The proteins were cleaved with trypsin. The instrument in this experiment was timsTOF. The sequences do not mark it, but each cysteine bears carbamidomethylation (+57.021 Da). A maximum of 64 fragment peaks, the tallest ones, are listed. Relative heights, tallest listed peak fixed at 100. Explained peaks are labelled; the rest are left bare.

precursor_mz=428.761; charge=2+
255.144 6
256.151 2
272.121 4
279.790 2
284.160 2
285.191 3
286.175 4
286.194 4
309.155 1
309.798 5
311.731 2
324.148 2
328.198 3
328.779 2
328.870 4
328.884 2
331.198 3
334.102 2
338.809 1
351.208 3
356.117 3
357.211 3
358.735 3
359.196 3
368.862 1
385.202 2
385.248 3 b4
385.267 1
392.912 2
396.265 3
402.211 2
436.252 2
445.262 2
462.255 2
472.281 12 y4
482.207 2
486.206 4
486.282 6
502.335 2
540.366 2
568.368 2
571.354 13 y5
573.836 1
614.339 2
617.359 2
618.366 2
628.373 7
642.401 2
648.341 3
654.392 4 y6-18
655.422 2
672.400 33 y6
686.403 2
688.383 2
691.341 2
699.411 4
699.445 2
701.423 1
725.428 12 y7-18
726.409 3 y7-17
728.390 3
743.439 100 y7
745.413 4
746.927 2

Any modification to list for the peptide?
No, none.

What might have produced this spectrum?
1. LATVVPEK	0.98

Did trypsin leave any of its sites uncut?
None.